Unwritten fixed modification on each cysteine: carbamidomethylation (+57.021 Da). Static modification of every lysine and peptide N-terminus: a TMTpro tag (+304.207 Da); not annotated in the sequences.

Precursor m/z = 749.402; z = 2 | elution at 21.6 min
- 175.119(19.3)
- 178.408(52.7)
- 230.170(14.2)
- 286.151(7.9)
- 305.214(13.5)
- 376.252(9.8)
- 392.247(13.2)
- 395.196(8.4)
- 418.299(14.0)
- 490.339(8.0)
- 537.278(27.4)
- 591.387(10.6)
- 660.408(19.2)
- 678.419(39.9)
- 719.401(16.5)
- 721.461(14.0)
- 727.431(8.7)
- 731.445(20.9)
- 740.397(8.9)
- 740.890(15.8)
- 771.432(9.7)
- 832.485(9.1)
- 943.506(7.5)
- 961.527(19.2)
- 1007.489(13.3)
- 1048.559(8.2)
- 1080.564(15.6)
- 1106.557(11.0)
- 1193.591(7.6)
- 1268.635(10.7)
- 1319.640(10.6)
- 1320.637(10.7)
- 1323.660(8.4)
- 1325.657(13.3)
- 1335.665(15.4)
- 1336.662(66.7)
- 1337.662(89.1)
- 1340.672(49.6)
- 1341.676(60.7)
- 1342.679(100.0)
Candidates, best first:
1. SVNNLESFQR (99%)
Mods: only the fixed ones | Molecular formula: C58[13C]7H105N17[15N]2O21 | Explained intensity: 21% | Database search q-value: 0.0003 | Species: Homo sapiens | Precursor neutral mass: 1496.789 Da | Order taken from the database: F8-Q9
Fragment ions:
175.12,y1
537.28,y4
1007.49,y8
1106.56,y9
392.25,b1
719.40,b4
832.49,b5
961.53,b6
1048.56,b7
286.15,y2-NH3
740.40,p-H2O++
740.89,p-NH3++
305.21,whole tag

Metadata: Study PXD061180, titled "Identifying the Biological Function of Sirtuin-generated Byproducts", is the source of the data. Biological source: Homo sapiens. Sample conditions: strain: HCT116; material: cell lysate; extract: soluble fraction after 48-58 °C heat gradient; multiplexed treatments: water control, O-acetyl-ADP-ribose, ADP-ribose, nicotinamide, NAD, AMP (1 mM each). Digestion was done with trypsin. Setup: Orbitrap Fusion Lumos, HCD.